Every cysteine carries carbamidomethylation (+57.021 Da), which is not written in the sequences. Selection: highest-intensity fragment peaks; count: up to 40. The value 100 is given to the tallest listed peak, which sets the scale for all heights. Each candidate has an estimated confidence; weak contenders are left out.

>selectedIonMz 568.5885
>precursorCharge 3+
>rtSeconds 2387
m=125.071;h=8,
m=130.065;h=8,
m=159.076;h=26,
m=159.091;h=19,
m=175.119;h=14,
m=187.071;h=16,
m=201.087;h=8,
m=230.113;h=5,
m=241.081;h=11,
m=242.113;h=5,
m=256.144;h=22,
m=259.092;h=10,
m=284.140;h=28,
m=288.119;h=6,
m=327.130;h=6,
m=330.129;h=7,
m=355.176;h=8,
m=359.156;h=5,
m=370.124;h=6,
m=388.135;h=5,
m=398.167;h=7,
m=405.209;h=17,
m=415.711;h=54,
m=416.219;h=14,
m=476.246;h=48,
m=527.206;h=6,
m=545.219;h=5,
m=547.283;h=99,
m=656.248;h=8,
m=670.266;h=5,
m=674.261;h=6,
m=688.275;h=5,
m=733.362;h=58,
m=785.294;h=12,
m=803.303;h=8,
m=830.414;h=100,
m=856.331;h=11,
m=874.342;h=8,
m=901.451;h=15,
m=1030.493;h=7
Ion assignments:
mz,ion
175.119,y1 +R
405.209,y3 +TE
476.246,y4 +A
547.283,y5 +A
733.362,y6 +W
830.414,y7 +P
415.711,y7^2+
901.451,y8 +A
1030.493,y9 +E
187.071,b2 +DA
288.119,b3 +T
545.219,b6 +GAE
674.261,b7 +E
803.303,b8 +E
874.342,b9 +A
230.113,y4-NH3^2+
327.130,b4-H2O
398.167,b5-H2O
527.206,b6-H2O
656.248,b7-H2O
785.294,b8-H2O
856.331,b9-H2O
159.076,a2
201.087,int AE
241.081,int EE-H2O
256.144,int PW-CO
259.092,int EE
284.140,int PW
330.129,int AEE
355.176,int APW
359.156,int TGAE
370.124,int EEE-H2O
388.135,int EEE
159.091,imm(W)
Possible peptides:
1. DATGAEEEAPWAATER (prob. 0.99)
PTMs: none | Chemical formula: C71H106N20O29 | Calculated monoisotopic mass: 1702.7435 Da | Precursor error: +0.1 ppm | From protein: Malonyl-CoA-acyl carrier protein transacylase, mitochondrial (MCAT, Q8IVS2) | Order not shown by the fragments: D1-A2, G4-E6, T14-E15

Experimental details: Source organism: Homo sapiens. Proteins were cut into peptides with trypsin. Fragmentation mode: HCD.